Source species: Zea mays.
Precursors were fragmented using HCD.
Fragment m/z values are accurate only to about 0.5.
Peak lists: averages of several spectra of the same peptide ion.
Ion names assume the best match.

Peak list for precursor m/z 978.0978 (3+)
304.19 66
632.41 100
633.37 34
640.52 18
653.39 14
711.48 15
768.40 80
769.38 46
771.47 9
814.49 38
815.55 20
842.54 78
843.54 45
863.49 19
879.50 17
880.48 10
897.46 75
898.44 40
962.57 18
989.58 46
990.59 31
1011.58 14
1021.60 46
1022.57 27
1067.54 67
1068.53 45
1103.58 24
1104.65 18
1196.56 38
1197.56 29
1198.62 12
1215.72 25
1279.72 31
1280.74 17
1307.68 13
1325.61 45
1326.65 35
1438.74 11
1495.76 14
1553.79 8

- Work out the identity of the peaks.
  304.19,y2 +ER
768.40,y6
897.46,y7 +E
1067.54,y9 +GI
1196.56,y10 +E
1325.61,y11 +E
1438.74,y12 +I
1553.79,y13 +D
632.41,b6
842.54,b8 +PI
989.58,b9 +F
1103.58,b10 +N
879.50,y7-18
1307.68,y11-18
814.49,a8
633.37,b6 M+1
769.38,y6 M+1
843.54,b8 M+1
880.48,y7-18 M+1
898.44,y7 M+1
990.59,b9 M+1
1068.53,y9 M+1
1104.65,b10 M+1
1197.56,y10 M+1
1326.65,y11 M+1

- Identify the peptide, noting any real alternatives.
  {"RTESSAPIFNM[Oxidation]EDIEEGIEGYEDER": 0.99}

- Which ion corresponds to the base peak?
  m/z: 632.41 | Ion: b6 | Description: the first 6 residues (RTESSA), charge 1+

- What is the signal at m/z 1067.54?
  The peak at m/z 1067.54 is assigned to y9, which represents the last 9 residues (GIEGYEDER), charge 1+.